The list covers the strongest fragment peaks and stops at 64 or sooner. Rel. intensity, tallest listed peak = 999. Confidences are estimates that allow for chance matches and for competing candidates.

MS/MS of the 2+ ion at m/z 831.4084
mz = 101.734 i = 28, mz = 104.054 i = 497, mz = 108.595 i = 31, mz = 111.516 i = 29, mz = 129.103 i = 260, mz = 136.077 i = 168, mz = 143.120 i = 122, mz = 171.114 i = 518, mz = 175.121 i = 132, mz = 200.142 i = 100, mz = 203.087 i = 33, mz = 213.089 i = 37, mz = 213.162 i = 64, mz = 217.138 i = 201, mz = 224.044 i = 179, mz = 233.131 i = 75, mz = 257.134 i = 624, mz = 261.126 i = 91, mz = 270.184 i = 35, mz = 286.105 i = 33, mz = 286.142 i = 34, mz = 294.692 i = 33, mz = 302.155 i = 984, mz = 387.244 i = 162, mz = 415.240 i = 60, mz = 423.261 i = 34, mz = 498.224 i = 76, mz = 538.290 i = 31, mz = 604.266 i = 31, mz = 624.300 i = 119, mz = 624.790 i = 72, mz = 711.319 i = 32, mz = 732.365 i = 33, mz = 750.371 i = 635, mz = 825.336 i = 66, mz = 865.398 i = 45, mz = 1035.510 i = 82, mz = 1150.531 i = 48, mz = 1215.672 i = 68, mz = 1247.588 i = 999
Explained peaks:
423.26 → y(3)
538.29 → y(4)
750.37 → y(6)
865.40 → y(7)
1035.51 → y(9)
1150.53 → y(10)
1247.59 → y(11)
624.30 → y(11)(2+)
171.11 → b(2)
302.16 → b(3)
415.24 → b(4)
129.10 → y(1)-H2O
732.37 → y(6)-H2O
143.12 → a(2)
387.24 → a(4)
203.09 → internal AM
213.09 → internal PD
286.14 → internal DGL
498.22 → internal PDGLD
604.27 → internal PDDYI
104.05 → imm(M)
136.08 → imm(Y)
Plausible peptides:
  VAMIPDGLDPDDYIK, 0.99
Precursor mass error: +0.3 ppm
Share of listed intensity explained: 73%
Bonds covered: 9 of 14
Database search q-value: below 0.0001
Source protein: DNA primase (dnaG, P05096)
Observed mass: 1660.802 Da

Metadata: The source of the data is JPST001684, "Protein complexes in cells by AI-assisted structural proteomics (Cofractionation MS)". The sample derives from Bacillus subtilis subsp. subtilis str. 168. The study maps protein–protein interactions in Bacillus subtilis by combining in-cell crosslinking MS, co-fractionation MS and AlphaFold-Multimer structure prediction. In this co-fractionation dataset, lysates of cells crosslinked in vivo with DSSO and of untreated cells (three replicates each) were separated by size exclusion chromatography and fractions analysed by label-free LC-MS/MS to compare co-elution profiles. Experimental condition: strain: 168. Protease for the digest: trypsin. The mass spectrometer used for acquisition was Q Exactive.